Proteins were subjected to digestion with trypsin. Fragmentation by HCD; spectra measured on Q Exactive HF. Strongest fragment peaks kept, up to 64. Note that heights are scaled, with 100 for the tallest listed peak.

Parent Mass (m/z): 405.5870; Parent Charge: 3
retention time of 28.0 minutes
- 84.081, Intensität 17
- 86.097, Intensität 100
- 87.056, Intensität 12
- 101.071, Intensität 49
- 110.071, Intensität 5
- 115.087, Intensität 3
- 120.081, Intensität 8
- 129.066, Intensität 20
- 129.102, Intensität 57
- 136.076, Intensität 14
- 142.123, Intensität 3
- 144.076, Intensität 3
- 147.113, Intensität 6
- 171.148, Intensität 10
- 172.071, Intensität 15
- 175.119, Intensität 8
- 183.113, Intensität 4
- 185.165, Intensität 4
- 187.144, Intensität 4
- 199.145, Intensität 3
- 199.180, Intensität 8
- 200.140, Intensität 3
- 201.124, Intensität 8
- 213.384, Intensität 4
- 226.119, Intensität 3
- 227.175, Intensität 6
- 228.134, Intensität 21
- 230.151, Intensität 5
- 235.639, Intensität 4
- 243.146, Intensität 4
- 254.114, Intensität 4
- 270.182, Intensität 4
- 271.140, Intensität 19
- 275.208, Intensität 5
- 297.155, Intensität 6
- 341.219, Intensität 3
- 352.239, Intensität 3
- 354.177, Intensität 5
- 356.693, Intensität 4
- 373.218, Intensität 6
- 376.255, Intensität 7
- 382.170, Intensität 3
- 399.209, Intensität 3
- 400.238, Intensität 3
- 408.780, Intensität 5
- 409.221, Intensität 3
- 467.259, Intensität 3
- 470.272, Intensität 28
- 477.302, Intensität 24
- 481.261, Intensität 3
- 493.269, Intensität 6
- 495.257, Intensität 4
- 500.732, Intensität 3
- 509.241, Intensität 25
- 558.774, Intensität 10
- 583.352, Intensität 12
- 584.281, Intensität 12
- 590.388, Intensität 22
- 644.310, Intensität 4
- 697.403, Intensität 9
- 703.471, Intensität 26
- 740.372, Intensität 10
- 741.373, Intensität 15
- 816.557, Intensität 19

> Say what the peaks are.
y1 +K = 147.113 | y2 +K = 275.208 | y3 +T = 376.255 | y4 +T = 477.302 | y5 +I = 590.388 | y6 +L = 703.471 | y6(2+) = 352.239 | y7 +I = 816.557 | y7(2+) = 408.780 | b2 +GA = 129.066 | y1-H2O = 129.102 | y4-H2O(2+) = 230.151 | b5-NH3 = 382.170 | b6-NH3 = 495.257 | a2 = 101.071 | NG-CO internal = 144.076 | NG internal = 172.071 | IL-CO internal = 199.180 | IL internal = 227.175 | GVI internal = 270.182 | NGV internal = 271.140 | immonium K-NH3 = 84.081 | immonium L/I = 86.097 | immonium N = 87.056

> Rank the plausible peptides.
GANGVILITTKK - 99%

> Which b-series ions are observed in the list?
b2.

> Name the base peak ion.
mz=86.097; ion=immonium L/I; description=the immonium ion of leucine or isoleucine

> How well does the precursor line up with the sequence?
The error is -0.2 ppm, given a calculated m/z of 405.5871.